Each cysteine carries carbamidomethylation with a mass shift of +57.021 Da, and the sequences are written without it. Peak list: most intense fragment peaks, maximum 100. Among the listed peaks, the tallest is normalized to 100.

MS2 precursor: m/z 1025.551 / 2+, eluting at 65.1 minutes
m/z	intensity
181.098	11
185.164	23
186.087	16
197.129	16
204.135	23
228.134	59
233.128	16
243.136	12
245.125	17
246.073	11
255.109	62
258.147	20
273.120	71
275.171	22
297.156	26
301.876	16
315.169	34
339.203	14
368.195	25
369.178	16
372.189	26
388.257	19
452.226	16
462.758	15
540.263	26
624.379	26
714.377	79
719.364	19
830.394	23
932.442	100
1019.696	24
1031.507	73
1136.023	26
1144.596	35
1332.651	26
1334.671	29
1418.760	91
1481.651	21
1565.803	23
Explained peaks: 204.14 -> y2 +GK; 275.17 -> y3 +A; 388.26 -> y4 +I; 624.38 -> y6 +HV; 1418.76 -> y15; 1565.80 -> y16 +F; 228.13 -> b2 +LN; 315.17 -> b3 +S; 258.15 -> y3-NH3; 297.16 -> b3-H2O; 368.20 -> b4-H2O; 369.18 -> b4-NH3; 255.11 -> int. NSA-H2O; 273.12 -> int. NSA; 372.19 -> int. NSAV
Interpretation: LNSAVFPGGQGGPLMHVIAGK
How sure: good
Next best: none close
PTMs: none | Monoisotopic mass: 2049.0830 Da | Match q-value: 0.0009

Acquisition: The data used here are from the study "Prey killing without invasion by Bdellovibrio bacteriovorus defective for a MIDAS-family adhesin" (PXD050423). Sample conditions: organism: Escherichia coli prey with Bdellovibrio bacteriovorus predator; strain: B. bacteriovorus HD100 Δbd0875 on E. coli S17-1; material: empty bdelloplasts enriched by Percoll gradient; genotype: predator deletion of bd0875 (MIDAS adhesin). Protease: trypsin. Which instrument and fragmentation? Q Exactive and HCD.